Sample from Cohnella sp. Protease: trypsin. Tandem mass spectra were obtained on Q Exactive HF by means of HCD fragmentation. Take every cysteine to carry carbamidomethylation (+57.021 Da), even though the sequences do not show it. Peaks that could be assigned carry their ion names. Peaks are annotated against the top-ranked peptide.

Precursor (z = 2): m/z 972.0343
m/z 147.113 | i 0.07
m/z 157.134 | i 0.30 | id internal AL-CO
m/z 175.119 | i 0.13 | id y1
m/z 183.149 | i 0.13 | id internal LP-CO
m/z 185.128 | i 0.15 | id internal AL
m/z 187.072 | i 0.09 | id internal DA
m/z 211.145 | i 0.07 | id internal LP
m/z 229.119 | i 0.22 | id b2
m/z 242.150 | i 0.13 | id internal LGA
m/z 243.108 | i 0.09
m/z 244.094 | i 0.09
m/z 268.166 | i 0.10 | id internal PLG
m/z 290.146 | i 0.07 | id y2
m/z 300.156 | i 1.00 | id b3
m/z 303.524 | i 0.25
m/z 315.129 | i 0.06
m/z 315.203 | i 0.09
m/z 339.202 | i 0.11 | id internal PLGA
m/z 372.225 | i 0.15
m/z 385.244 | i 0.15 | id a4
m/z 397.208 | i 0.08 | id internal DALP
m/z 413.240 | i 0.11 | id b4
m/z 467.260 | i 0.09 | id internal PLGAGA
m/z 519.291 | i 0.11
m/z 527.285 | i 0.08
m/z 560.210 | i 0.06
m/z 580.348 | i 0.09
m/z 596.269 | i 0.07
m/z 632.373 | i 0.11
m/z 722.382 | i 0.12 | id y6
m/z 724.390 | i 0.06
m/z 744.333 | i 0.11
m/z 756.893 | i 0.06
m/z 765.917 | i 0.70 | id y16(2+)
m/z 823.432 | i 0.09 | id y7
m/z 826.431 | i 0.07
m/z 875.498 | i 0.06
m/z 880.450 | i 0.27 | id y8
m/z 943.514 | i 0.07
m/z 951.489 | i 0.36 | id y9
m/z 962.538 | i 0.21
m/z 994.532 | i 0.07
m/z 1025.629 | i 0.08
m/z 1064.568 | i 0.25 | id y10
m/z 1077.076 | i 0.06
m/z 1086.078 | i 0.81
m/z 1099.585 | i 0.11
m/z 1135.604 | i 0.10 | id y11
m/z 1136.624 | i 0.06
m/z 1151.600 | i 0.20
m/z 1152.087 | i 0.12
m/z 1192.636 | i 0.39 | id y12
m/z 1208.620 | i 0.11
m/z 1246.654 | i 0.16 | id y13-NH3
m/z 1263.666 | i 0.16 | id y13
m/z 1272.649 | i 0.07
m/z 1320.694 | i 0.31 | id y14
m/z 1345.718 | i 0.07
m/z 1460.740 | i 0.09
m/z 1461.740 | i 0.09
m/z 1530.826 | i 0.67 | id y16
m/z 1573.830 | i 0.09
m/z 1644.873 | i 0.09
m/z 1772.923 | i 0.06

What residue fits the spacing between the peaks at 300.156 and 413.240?
The difference is 113.084, which corresponds to leucine or isoleucine (L/I), residue mass 113.084.

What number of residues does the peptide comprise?
The peptide has 20 residues.

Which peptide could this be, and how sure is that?
IDALPLGAGALAGTTFAIDR (confidence 0.99)

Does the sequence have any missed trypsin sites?
Missed sites: 0.

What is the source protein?
Argininosuccinate lyase (argH, A0ABT6TUH2, Cohnella hashimotonis), residues 190 to 209; the same sequence is also encoded elsewhere (other genes: 1).